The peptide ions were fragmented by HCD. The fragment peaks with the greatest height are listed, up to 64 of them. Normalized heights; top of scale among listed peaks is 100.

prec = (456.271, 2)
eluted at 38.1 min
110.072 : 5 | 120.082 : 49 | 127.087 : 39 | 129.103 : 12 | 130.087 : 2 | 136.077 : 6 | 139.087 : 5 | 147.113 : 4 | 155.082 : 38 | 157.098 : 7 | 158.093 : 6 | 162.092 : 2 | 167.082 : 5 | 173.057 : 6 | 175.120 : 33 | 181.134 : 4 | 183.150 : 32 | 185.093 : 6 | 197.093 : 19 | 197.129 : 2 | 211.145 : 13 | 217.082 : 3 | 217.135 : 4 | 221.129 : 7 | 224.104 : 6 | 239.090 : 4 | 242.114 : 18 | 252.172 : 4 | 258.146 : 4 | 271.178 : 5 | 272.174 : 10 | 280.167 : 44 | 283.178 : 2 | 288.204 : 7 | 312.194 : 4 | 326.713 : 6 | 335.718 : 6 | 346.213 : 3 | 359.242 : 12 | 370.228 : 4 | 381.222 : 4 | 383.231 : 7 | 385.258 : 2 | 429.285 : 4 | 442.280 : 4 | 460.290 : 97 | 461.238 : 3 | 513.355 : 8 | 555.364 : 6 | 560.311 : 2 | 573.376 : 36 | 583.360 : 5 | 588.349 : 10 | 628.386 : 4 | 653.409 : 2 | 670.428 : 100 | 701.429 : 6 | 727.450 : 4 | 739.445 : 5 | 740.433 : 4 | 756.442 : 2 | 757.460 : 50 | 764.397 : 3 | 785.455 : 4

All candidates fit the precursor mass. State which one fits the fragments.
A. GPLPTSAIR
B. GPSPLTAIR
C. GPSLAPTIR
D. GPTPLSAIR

(B)
Matched b and y ions: 5 for A, 10 for B, 7 for C and 5 for D.

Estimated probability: 0.99
Peak assignments: 127.087 is a2; 155.082 is b2; 157.098 is internal PS-CO; 158.093 is y1-NH3; 167.082 is internal PS-H2O; 175.120 is y1; 183.150 is internal PL-CO; 185.093 is internal PS; 211.145 is internal PL; 224.104 is b3-H2O; 242.114 is b3; 271.178 is y2-NH3; 288.204 is y2; 312.194 is internal PLT; 326.713 is y6-H2O^2; 335.718 is y6^2; 359.242 is y3; 370.228 is y7-H2O^2; 383.231 is internal PLTA; 442.280 is y4-H2O; 460.290 is y4; 555.364 is y5-H2O; 573.376 is y5; 670.428 is y6; 739.445 is y7-H2O; 740.433 is y7-NH3; 757.460 is y7